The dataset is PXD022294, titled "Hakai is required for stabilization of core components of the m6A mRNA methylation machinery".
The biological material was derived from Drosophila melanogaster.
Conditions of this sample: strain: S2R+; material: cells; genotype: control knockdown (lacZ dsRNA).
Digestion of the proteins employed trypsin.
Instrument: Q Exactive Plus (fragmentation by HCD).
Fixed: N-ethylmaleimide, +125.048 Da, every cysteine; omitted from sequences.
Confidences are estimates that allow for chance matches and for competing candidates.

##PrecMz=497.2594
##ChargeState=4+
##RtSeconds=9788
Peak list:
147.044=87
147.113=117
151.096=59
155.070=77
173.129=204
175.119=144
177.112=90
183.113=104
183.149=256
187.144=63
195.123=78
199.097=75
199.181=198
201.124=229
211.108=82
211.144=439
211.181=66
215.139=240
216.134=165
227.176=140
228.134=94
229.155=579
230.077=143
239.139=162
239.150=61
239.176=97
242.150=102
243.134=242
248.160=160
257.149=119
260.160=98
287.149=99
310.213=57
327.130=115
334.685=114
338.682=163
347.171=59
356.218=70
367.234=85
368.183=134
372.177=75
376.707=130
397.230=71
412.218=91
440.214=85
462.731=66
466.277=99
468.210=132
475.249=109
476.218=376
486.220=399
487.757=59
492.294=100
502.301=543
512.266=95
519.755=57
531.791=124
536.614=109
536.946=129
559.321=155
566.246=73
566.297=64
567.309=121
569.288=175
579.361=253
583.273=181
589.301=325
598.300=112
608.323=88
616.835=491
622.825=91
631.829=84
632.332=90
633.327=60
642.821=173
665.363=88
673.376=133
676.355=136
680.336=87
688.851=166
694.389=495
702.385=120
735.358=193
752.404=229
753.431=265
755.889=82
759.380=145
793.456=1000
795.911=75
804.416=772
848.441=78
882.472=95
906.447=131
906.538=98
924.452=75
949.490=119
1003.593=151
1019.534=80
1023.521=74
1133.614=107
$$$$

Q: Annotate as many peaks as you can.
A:
- 147.113: y1
- 248.160: y2
- 476.218: y3
- 589.301: y4
- 702.385: y5
- 755.889: y12²⁺
- 804.416: y13²⁺
- 536.614: y13³⁺
- 608.323: y15³⁺
- 519.755: b9²⁺
- 569.288: b10²⁺
- 642.821: b11²⁺
- 536.946: y13³⁺ iso1

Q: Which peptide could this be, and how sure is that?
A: {"YSKPGSDRFVFLLCTK": "99%"}

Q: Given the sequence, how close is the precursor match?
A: From the calculated m/z, 497.2593, an error of +0.2 ppm follows.

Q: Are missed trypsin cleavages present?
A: 1; cleavage was missed after R8.

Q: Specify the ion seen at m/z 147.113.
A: Peak at m/z 147.113, assigned y1: the last residue (K), charge 1+.